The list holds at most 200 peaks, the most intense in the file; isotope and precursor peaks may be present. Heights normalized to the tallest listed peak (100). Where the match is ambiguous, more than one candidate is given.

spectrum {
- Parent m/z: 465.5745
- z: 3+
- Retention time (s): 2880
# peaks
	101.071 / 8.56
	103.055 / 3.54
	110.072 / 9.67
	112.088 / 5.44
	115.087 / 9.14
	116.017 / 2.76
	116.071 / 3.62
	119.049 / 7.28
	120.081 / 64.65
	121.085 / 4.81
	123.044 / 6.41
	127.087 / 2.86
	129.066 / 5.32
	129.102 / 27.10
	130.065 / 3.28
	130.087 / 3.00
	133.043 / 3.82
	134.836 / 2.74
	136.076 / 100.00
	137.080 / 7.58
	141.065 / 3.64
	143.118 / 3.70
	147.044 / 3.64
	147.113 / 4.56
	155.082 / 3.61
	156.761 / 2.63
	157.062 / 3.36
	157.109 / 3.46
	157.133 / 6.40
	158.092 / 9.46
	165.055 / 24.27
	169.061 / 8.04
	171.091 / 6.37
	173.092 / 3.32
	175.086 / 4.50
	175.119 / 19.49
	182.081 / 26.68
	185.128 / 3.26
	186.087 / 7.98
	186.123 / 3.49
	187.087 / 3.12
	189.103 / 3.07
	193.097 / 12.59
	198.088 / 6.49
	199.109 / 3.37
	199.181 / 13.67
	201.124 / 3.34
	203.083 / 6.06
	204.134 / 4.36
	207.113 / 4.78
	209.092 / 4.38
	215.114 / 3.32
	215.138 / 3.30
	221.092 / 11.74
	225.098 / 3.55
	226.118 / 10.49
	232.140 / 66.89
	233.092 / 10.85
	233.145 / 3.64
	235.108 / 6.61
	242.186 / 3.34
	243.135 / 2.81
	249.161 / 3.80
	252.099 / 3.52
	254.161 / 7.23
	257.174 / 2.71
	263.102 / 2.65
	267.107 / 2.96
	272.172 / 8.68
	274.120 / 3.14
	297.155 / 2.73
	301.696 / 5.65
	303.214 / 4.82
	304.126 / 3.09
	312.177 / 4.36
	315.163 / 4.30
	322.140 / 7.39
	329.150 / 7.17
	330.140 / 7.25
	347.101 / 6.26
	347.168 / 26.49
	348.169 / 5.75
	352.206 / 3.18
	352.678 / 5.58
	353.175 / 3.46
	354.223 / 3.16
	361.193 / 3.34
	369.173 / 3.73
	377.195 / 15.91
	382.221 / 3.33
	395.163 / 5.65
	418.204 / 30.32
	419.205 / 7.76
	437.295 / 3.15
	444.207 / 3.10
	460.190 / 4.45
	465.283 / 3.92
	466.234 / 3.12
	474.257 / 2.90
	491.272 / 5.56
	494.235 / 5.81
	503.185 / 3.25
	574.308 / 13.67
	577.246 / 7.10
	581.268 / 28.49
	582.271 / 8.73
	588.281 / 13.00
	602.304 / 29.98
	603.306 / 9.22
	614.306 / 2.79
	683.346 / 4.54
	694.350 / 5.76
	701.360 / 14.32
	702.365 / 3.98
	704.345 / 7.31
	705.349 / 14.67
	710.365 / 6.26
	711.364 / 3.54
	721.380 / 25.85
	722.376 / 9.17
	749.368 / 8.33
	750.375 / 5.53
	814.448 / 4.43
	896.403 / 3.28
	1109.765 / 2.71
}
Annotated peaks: 175.12 y1 +R, 232.14 y2 +G, 347.17 y3 +N(deam), 418.20 y4 +A, 581.27 y5 +Y, 694.35 y6 +L, 242.19 b2 +LK, 588.28 b5 +ADC(cam), 701.36 b6 +L, 814.45 b7 +L, 157.11 y1-H2O, 158.09 y1-NH3, 215.11 y2-NH3, 330.14 y3-NH3, 347.10 internal ADC(cam), 112.09 imm(R-NH3), 133.04 imm(C(cam)), 136.08 imm(Y), 137.08 imm(Y) iso1, 233.15 y2 iso1, 348.17 y3 iso1, 419.21 y4 iso1, 582.27 y5 iso1, 702.37 b6 iso1
Leading candidate: LKADC(cam)LLYAN(deam)GR - very strong
Chemical formula: C60H99N17O19S; Theoretical neutral mass: 1393.7024 Da; Cleavages seen: 8 of 11; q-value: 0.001; Precursor neutral mass: 1393.702 Da

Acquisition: The digestion used trypsin. Spectra from Q Exactive HF, fragmentation method HCD.